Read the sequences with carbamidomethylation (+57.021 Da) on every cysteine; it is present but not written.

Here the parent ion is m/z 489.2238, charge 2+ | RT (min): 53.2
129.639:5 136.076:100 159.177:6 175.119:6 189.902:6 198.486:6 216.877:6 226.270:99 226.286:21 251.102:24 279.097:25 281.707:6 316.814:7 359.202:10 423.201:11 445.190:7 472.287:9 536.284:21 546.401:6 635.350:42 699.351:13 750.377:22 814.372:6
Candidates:
  YDYLTM[Oxidation]R, 0.99
PTMs: oxidation on M6 | Calculated mass: 976.4324 Da | Mass error: +0.6 ppm | Matched intensity: 62% | Bonds covered: 5 of 6 | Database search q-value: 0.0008 | Source protein: Eukaryotic translation initiation factor 3 subunit A (CHLRE_13g564250v5, A0A2K3CZ51) | Position in protein: 503-509 | Neutral mass: 976.433 Da
Peaks accounted for:
129.639 5 n/a
136.076 100 imm(Y)
159.177 6 n/a
175.119 6 y1
189.902 6 n/a
198.486 6 n/a
216.877 6 n/a
226.270 99 n/a
226.286 21 n/a
251.102 24 a2
279.097 25 b2
281.707 6 n/a
316.814 7 n/a
359.202 10 y3-CH4SO
423.201 11 y3
445.190 7 n/a
472.287 9 y4-CH4SO
536.284 21 y4
546.401 6 n/a
635.350 42 y5-CH4SO
699.351 13 y5
750.377 22 y6-CH4SO
814.372 6 y6

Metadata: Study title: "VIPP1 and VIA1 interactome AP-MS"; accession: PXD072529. Species in the dataset: Synechocystis sp. PCC 6803 and Chlamydomonas reinhardtii. Sample conditions: extract: co-immunoprecipitation eluate, in-gel trypsin digest. The proteins underwent trypsin digestion. Fragmentation was done with HCD.